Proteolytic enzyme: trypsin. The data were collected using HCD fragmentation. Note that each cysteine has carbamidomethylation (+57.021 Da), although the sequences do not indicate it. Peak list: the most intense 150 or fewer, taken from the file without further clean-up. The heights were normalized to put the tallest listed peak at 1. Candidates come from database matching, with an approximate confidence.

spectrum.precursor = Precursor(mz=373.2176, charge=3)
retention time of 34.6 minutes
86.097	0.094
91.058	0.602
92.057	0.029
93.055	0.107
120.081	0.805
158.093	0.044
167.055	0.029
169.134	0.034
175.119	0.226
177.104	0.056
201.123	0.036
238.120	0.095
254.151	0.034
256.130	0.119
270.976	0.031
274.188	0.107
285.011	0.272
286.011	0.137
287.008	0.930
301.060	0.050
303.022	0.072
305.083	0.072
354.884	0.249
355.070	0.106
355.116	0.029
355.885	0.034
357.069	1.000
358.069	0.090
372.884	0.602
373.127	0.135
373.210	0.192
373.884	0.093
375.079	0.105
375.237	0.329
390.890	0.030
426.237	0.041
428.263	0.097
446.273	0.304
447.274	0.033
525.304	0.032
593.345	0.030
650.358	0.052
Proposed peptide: VPGTIGFATVR (confidence 0.99)
Chemical formula: C51H84N14O14; Monoisotopic mass: 1116.6291 Da; Precursor error: +1.6 ppm; Matched intensity: 33%; Neutral mass: 1116.631 Da; Order not shown by the fragments: V1-G3, T4-I5
Explained peaks:
120.081  imm. F
375.237  y3
446.273  y4
175.119  y1
256.130  PGT internal
274.188  y2
428.263  y4-H2O
238.120  PGT-H2O internal
86.097  imm. L/I
650.358  y6
158.093  y1-NH3
426.237  PGTIG internal
169.134  a2
254.151  b3
447.274  y4 M+1
525.304  b6
593.345  y5